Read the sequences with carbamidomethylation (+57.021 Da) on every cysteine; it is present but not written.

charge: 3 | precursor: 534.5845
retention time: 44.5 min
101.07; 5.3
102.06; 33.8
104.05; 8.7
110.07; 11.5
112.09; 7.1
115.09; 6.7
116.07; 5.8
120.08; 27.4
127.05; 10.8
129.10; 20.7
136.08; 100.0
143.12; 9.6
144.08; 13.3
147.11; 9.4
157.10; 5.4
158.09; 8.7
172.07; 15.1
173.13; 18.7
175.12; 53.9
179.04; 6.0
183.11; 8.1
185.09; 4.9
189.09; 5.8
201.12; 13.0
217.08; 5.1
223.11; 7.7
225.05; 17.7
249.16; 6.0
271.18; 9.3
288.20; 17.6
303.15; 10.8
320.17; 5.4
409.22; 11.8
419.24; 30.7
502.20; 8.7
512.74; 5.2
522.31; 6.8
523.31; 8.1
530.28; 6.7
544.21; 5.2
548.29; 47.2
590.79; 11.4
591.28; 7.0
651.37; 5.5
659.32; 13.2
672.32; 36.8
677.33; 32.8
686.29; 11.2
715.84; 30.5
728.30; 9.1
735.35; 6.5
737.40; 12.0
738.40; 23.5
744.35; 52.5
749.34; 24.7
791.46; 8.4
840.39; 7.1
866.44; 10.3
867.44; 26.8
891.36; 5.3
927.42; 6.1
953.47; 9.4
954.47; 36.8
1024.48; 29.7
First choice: NGSYRPSYEEMLR (secure, 99%)
Theoretical neutral mass: 1600.7304 Da; Precursor error: +0.8 ppm; Matched intensity: 58%; Precursor neutral mass: 1600.732 Da
Peak assignments: E immonium (102.06) | M immonium (104.05) | R-NH3 immonium (112.09) | Y immonium (136.08) | a2 (144.08) | internal PS-CO (157.10) | y1-NH3 (158.09) | b2 (172.07) | y1 (175.12) | internal PS (185.09) | y2-NH3 (271.18) | y2 (288.20) | internal YR (320.17) | y3 (419.24) | y8++ (512.74) | y4-H2O (530.28) | y4 (548.29) | y9++ (590.79) | y5-H2O (659.32) | y10++ (672.32) | y5 (677.33) | y11++ (715.84) | y12-H2O++ (735.35) | y12++ (744.35) | y6 (840.39) | y7 (927.42) | y8 (1024.48)

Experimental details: Material from Homo sapiens was analysed. Conditions of this sample: material: liver tissue; method: LC-MS/MS, Q Exactive HF. Proteolysis was carried out with trypsin. The experiment used HCD for fragmentation.